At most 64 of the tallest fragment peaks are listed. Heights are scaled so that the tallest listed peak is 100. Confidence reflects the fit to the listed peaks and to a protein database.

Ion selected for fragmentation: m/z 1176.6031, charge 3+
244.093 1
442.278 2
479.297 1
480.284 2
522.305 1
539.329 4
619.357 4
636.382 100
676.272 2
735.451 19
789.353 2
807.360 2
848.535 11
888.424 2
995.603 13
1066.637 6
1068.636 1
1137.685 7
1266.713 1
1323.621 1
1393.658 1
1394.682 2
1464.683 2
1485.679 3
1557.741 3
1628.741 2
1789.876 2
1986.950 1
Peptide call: SFADSWLVYPLHSTIATEDQEAAFLVPPPGLR [90%]
Mods: none; Elemental formula: C164H243N39O48; Precursor error: +2.9 ppm; Intensity explained: 89%; Bond coverage: 10 of 31; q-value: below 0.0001; Protein: RNA helicase (SMACR_07645, A0A8S8ZWU4); Neutral mass: 3526.787 Da; Residues the ladder does not order: S1-L7, V8-Q20, P29-R32
Interpreted peaks: 442.278 is y4; 539.329 is y5; 636.382 is y6; 735.451 is y7; 848.535 is y8; 995.603 is y9; 1066.637 is y10; 1137.685 is y11; 1266.713 is y12; 807.360 is b7; 522.305 is y5-NH3; 619.357 is y6-NH3; 676.272 is b6-H2O; 789.353 is b7-H2O; 888.424 is b8-H2O; 244.093 is internal-DQ

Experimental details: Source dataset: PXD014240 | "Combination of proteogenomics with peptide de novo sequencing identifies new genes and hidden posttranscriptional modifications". The origin of the sample is Sordaria macrospora. The sample: strain: R19027 (wild type); genotype: wild type; genome: PRJNA391581; material: mycelium; time: 7 days; medium: BMM liquid medium; method: trypsin digestion, pH 8. Protease used: trypsin.